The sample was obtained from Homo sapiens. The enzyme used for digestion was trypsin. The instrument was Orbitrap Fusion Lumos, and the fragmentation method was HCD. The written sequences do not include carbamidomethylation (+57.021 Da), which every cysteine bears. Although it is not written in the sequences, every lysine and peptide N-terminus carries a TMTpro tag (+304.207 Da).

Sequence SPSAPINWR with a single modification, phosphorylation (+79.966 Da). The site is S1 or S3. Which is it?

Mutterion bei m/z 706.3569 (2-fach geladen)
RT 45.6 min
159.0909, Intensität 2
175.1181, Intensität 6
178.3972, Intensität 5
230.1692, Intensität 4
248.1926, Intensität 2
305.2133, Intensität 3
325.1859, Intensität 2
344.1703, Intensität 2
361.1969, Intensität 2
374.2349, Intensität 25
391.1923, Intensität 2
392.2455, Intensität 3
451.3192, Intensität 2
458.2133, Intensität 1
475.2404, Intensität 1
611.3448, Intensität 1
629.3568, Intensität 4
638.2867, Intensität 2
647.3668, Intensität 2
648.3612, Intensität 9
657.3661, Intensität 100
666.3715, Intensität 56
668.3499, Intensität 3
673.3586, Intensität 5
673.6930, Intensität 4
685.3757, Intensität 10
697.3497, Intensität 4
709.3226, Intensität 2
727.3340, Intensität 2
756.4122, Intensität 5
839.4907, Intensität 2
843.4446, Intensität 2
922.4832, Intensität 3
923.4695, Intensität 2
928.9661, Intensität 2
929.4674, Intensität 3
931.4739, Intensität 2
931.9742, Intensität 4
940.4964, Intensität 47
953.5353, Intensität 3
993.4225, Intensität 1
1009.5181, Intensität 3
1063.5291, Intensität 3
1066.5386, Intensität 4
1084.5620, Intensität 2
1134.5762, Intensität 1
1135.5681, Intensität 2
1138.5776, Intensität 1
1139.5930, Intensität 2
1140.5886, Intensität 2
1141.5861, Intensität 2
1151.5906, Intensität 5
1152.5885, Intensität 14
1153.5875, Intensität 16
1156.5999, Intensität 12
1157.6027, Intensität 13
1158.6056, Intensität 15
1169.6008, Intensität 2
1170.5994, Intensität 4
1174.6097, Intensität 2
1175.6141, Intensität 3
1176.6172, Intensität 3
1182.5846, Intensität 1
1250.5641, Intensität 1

S(+79.97)PSAPINWR, modified at S1. Ion evidence (y7 at 843.4446 and y8 at 940.4964) fits S1, not S3.

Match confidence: very high
Assignments:
immonium W: 159.09
y1: 175.12
whole tag: 305.21
internal PIN: 325.19
y2-NH3: 344.17
y2: 361.20
y3-NH3: 458.21
y3: 475.24
b4-H3PO4: 629.36
b3-H2O: 638.29
prec-H3PO4++: 657.37
y5-NH3: 668.35
y5: 685.38
prec-H2O++: 697.35
b4-H2O: 709.32
b4: 727.33
y6: 756.41
b6-H3PO4: 839.49
y7: 843.44
y8-H2O: 922.48
y8-NH3: 923.47
y8: 940.50
b7-H3PO4: 953.54